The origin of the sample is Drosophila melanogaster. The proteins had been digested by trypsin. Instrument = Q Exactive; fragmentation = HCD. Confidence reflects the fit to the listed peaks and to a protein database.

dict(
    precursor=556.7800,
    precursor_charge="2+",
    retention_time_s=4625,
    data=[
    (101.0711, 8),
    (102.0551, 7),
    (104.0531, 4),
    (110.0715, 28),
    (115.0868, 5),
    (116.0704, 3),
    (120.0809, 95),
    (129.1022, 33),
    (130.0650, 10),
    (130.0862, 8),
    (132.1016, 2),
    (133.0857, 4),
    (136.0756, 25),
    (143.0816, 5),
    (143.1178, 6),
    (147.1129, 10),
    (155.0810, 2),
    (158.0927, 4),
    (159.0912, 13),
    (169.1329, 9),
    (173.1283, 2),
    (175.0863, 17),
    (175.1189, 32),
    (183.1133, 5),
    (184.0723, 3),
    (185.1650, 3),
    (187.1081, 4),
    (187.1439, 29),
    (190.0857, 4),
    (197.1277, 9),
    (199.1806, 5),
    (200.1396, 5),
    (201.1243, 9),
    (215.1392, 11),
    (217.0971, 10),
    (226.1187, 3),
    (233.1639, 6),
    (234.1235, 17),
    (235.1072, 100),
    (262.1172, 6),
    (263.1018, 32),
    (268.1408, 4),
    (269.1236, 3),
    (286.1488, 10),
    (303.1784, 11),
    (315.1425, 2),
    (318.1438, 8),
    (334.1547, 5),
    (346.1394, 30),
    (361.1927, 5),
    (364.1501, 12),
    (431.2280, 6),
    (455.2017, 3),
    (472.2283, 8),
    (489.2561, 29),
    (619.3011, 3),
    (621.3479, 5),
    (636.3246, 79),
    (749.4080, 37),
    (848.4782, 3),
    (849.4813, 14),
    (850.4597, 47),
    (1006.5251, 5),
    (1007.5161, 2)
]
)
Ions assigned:
- 175.1189: y1 +R
- 303.1784: y2 +Q
- 489.2561: y3 +W
- 636.3246: y4 +F
- 749.4080: y5 +L
- 850.4597: y6 +T
- 263.1018: b2 +DF
- 364.1501: b3 +T
- 158.0927: y1-NH3
- 286.1488: y2-NH3
- 472.2283: y3-NH3
- 619.3011: y4-NH3
- 346.1394: b3-H2O
- 235.1072: a2
- 187.1439: TL-CO internal
- 197.1277: TL-H2O internal
- 215.1392: TL internal
- 315.1425: WQ internal
- 334.1547: FW internal
- 101.0711: immonium Q
- 120.0809: immonium F
- 159.0912: immonium W
Ranking:
#1 DFTLFWQR (confidence 99%)
Modifications: none | Chemical formula: C54H73N13O13 | Share of listed intensity explained: 66% | Backbone bonds with an ion: 6 of 7 | Source protein: Eukaryotic translation initiation factor 3 subunit K (eIF3k, Q9W2D9) | Protein positions: 117-124 | Neutral mass: 1111.545 Da | Peptide ends: one end was not made by the enzyme | Stretches of unproven order: D1-F2